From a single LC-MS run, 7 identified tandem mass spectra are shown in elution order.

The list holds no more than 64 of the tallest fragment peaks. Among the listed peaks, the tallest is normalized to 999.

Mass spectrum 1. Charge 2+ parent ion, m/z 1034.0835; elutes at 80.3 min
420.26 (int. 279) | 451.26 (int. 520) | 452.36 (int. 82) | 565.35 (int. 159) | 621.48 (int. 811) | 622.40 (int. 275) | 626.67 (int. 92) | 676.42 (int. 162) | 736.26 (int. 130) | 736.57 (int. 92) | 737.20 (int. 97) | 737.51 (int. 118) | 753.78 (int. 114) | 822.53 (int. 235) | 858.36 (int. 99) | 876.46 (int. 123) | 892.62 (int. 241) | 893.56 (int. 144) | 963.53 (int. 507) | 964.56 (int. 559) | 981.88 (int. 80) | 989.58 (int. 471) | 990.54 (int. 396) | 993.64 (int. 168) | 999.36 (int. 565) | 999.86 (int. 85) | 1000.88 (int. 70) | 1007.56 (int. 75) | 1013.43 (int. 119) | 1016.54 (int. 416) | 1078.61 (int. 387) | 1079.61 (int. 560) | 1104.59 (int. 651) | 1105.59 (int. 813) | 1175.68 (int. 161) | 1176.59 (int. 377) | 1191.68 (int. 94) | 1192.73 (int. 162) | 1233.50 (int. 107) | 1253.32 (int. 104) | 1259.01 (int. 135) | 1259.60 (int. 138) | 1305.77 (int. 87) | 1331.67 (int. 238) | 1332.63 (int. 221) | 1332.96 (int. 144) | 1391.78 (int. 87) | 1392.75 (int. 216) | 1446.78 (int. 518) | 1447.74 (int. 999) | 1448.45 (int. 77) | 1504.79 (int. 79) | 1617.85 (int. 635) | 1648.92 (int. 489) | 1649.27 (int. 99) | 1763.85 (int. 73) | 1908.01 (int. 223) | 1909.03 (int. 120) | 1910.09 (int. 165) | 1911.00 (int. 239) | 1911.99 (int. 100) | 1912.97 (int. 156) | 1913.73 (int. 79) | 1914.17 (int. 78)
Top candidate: (tmtpro)-DGAQSLIDAGVDGIK(tmtpro)
Match confidence: 99%
Alternative assignments: none
Elemental formula: C77[13C]14H153N19[15N]4O30
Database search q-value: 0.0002
Fragment ions: 420.26 (b1) | 451.26 (y1) | 452.36 (y1 M+1) | 621.48 (y3) | 622.40 (y3 M+1) | 676.42 (b4) | 736.57 (y4) | 858.36 (b6-H2O) | 876.46 (b6) | 892.62 (y6) | 893.56 (y6 M+1) | 963.53 (y7) | 989.58 (b7) | 1078.61 (y8) | 1104.59 (b8) | 1175.68 (b9) | 1191.68 (y9) | 1331.67 (b11) | 1332.63 (b11 M+1) | 1391.78 (y11) | 1446.78 (b12)

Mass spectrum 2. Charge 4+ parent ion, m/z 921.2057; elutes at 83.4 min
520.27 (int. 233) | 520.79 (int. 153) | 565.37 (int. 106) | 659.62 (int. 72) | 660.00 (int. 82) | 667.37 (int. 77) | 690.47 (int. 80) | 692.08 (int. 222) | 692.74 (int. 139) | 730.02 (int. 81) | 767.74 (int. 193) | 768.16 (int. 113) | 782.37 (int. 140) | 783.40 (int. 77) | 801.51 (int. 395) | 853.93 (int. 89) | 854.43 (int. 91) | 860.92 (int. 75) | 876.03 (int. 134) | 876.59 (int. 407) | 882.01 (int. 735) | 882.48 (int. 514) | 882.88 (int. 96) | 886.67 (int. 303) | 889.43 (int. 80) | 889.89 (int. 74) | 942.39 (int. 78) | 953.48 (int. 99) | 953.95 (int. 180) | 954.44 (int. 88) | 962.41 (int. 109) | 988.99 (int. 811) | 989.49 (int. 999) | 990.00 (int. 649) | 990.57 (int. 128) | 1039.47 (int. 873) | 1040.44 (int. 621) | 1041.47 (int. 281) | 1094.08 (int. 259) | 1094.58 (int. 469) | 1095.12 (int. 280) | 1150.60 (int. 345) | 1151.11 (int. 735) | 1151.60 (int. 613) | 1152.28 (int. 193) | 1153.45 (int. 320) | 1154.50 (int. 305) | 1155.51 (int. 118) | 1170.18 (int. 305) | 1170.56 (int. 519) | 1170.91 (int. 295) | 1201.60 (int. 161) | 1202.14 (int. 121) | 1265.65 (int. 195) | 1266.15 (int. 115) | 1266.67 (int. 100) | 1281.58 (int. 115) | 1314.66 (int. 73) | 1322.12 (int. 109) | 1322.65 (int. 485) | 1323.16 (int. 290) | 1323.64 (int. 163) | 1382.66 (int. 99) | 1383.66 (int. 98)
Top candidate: (tmtpro)-ATVEAFIADRGPEDEAPLITQNPC(cam)GC(cam)YQVR
Match confidence: 90%
Alternative assignments: none
Elemental formula: C152[13C]7H250N42[15N]2O52S2
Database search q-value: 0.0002
Fragment ions: 520.27 (y8++) | 565.37 (y4) | 692.08 (y11++) | 782.37 (y6) | 783.40 (y6 M+1) | 942.39 (y7) | 953.48 (y16++ or b15++) | 989.49 (b16++) | 1039.47 (y8) | 1040.44 (y8 M+1) | 1094.08 (b18++) | 1151.11 (b19++) | 1153.45 (y9) | 1201.60 (b20++) | 1265.65 (b21++) | 1281.58 (y10) | 1314.66 (y23-H2O++) | 1322.65 (b22++) | 1382.66 (y11) | 1383.66 (y11 M+1)

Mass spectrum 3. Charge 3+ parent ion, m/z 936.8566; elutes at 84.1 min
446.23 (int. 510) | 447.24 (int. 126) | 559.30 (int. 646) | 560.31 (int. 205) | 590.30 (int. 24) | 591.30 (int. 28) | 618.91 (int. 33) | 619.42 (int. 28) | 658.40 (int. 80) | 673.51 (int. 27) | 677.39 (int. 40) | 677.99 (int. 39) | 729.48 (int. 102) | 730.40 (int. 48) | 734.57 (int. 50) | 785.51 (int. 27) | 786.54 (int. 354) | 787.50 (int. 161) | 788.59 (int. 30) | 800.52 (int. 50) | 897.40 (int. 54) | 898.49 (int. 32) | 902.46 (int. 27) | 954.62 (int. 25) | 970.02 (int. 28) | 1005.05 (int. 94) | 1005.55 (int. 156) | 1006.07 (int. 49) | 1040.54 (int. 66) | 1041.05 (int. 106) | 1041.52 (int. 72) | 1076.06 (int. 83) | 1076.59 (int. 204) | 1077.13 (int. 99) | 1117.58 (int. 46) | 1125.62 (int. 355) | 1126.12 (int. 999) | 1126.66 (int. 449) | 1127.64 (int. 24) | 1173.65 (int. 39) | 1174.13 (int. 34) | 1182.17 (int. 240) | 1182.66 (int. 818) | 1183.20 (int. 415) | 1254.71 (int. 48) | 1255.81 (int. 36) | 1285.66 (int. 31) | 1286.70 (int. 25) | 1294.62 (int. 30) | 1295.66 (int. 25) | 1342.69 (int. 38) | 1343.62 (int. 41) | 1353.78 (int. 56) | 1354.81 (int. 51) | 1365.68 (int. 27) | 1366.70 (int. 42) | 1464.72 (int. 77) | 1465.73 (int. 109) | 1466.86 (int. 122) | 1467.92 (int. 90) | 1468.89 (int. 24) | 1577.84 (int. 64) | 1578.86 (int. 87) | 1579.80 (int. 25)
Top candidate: (tmtpro)-GPLTIPAGGSVVIGGENNAAAVLPSSR
Match confidence: 90%
Alternative assignments: none
Elemental formula: C116[13C]7H207N33[15N]2O39
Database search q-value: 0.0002
Fragment ions: 446.23 (y4) | 447.24 (y4 M+1) | 559.30 (y5) | 560.31 (y5 M+1) | 658.40 (y6) | 673.51 (b4) | 729.48 (y7) | 730.40 (y7 M+1) | 786.54 (b5) | 787.50 (b5 M+1) | 800.52 (y8) | 954.62 (b7) | 1005.55 (b19++) | 1041.05 (b20++) | 1076.06 (b21++) | 1126.12 (b22++) | 1182.66 (b23++) | 1254.71 (b11) | 1255.81 (b11 M+1) | 1285.66 (y13) | 1286.70 (y13 M+1) | 1342.69 (y14) | 1353.78 (b12) | 1354.81 (b12 M+1) | 1466.86 (b13) | 1467.92 (b13 M+1)

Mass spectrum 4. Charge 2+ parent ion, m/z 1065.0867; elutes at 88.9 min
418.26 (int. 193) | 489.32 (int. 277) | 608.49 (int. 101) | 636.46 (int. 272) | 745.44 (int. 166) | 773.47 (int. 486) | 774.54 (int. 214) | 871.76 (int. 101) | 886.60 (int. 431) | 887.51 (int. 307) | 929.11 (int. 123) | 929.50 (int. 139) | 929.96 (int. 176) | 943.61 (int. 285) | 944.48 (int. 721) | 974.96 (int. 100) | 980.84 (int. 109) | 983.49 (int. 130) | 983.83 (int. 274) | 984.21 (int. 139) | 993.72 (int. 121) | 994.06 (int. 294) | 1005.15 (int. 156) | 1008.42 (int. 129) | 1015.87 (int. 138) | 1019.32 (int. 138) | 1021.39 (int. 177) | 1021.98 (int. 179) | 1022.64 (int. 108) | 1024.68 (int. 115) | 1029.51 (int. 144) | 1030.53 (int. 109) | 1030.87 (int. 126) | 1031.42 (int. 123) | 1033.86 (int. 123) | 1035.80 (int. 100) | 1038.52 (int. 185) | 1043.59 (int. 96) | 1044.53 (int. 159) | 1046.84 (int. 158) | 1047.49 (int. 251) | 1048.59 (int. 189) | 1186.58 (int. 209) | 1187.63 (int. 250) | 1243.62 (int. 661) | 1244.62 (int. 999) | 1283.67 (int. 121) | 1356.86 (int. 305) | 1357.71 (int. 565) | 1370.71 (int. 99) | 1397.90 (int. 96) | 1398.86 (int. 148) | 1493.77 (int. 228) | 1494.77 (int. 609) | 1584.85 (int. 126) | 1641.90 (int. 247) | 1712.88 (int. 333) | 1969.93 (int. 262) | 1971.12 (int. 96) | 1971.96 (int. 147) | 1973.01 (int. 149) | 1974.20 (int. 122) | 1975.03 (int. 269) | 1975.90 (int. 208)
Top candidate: (tmtpro)-LAFHLGPEITAELSGNR
Match confidence: 90%
Alternative assignments: none
Elemental formula: C89[13C]7H154N24[15N]2O28
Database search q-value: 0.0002
Fragment ions: 418.26 (b1) | 489.32 (b2) | 608.49 (a3) | 636.46 (b3) | 745.44 (a4) | 773.47 (b4) | 774.54 (b4 M+1) | 886.60 (b5) | 887.51 (b5 M+1) | 943.61 (b6) | 1022.64 (b7-H2O) | 1186.58 (y11) | 1243.62 (y12) | 1356.86 (y13) | 1493.77 (y14)

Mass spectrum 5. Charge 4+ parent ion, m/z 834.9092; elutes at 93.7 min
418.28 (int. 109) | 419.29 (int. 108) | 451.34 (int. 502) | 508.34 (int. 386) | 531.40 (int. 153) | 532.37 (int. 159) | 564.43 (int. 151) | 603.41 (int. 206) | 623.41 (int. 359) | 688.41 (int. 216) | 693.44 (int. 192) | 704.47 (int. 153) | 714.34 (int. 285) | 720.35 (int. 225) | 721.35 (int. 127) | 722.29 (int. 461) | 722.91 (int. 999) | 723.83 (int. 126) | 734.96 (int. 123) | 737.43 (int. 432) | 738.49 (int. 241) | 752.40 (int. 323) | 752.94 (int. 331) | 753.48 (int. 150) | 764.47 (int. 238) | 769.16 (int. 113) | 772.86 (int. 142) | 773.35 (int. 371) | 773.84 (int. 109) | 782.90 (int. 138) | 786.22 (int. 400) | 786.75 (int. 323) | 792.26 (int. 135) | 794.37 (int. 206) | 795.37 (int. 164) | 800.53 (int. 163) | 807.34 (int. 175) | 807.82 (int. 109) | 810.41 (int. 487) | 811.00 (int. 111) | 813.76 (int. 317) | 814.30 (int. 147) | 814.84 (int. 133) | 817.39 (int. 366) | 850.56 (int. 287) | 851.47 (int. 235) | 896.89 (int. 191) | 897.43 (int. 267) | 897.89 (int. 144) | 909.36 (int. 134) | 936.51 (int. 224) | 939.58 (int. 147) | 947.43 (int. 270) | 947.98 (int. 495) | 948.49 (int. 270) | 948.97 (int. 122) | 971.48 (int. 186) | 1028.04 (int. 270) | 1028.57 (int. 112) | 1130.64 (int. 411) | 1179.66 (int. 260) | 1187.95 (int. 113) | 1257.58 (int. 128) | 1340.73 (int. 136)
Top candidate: (tmtpro)-NFDLSFDNWTSSDPDEQAILNDGK(tmtpro)
Match confidence: 99%
Alternative assignments: none
Elemental formula: C134[13C]14H220N32[15N]4O51
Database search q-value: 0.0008
Fragment ions: 451.34 (y1) | 508.34 (y2) | 623.41 (y3) | 720.35 (y4-NH3) | 721.35 (y4-NH3 M+1) | 737.43 (y4) | 738.49 (y4 M+1) | 752.40 (y11++) | 794.37 (b4) | 810.41 (y12++) | 850.56 (y5) | 897.43 (y14++) | 947.43 (y15++) | 1028.57 (b6) | 1257.58 (b8)

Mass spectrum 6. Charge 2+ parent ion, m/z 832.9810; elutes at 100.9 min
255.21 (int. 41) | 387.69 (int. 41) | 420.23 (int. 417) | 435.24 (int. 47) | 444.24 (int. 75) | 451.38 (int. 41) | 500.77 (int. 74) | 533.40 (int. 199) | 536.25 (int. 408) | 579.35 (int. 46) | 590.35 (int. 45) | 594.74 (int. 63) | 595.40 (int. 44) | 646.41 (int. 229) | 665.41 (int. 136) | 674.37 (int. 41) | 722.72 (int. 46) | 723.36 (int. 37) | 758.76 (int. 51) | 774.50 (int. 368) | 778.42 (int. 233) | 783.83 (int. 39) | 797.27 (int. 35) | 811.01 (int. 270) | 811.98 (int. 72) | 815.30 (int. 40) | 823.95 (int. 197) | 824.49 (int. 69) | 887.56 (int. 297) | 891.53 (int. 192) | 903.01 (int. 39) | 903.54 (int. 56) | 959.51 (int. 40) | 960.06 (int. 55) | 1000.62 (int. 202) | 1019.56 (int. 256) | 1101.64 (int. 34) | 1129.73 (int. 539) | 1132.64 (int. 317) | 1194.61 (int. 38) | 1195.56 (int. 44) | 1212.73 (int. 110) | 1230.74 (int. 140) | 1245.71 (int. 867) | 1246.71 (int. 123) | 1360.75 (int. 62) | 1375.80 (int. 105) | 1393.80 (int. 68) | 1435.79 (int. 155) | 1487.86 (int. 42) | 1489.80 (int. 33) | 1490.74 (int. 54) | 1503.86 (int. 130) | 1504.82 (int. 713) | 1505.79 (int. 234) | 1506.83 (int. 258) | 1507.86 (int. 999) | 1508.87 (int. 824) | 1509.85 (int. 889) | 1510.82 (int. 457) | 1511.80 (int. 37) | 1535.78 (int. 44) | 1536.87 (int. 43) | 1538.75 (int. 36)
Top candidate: (tmtpro)-DLLQILETYPR
Match confidence: 99%
Alternative assignments: none
Elemental formula: C70[13C]7H126N16[15N]2O22
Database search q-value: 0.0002
Fragment ions: 255.21 (y2-NH3) | 420.23 (b1) | 435.24 (y3) | 533.40 (b2) | 536.25 (y4) | 646.41 (b3) | 665.41 (y5) | 774.50 (b4) | 778.42 (y6) | 823.95 (precursor-H2O++) | 887.56 (b5) | 891.53 (y7) | 1000.62 (b6) | 1019.56 (y8) | 1101.64 (a7) | 1129.73 (b7) | 1132.64 (y9) | 1212.73 (b8-H2O) | 1230.74 (b8) | 1245.71 (y10) | 1246.71 (y10 M+1) | 1375.80 (b9-H2O) | 1393.80 (b9) | 1490.74 (b10)

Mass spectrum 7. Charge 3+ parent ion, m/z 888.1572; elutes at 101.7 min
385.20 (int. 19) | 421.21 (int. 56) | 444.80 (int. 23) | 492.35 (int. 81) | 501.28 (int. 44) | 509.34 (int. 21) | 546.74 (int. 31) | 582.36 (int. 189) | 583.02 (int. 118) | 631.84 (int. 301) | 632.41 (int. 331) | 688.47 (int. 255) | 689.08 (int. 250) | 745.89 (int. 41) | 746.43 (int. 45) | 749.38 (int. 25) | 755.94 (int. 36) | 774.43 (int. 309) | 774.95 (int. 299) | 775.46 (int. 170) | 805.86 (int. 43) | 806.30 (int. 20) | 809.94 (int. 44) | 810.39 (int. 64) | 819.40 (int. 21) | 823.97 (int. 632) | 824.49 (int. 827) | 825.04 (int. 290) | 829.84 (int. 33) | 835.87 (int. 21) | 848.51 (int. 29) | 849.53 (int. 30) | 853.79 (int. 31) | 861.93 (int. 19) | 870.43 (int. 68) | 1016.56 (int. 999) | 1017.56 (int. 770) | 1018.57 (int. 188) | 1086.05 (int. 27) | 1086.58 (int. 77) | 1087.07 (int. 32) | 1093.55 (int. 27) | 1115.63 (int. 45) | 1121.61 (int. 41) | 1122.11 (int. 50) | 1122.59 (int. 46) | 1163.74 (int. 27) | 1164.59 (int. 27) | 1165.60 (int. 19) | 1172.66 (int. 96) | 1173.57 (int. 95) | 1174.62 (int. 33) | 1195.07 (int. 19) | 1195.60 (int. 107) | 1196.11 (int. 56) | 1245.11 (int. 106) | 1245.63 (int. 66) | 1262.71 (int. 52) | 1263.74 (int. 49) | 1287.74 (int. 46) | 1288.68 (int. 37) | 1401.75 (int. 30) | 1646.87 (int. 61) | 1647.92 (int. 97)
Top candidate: (tmtpro)-TGTALAC(cam)LAVLDGVPAGEAVAFVR
Match confidence: 90%
Alternative assignments: none
Elemental formula: C112[13C]7H197N29[15N]2O35S
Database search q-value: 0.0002
Fragment ions: 421.21 (y3) | 492.35 (y4) | 582.36 (b9++) | 631.84 (b10++) | 688.47 (b11++) | 745.89 (b12++) | 774.43 (b13++) | 819.40 (b6) | 823.97 (b14++) | 848.51 (y8) | 1016.56 (y10) | 1017.56 (y10 M+1) | 1086.05 (b20++) | 1115.63 (y11) | 1121.61 (b21++) | 1163.74 (b9) | 1172.66 (y12) | 1195.60 (b22++) | 1245.11 (b23++) | 1262.71 (b10) | 1263.74 (b10 M+1) | 1287.74 (y13) | 1288.68 (y13 M+1) | 1646.87 (b14)

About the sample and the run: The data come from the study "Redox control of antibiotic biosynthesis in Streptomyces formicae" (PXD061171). The sample originates from Streptomyces formicae. Sample conditions: material: whole-cell biomass; medium: SFM agar; time: 5 days growth. Digestion protease: trypsin. Fragmentation: CID; instrument: Orbitrap Eclipse. Fragment m/z values are accurate only to about 0.5.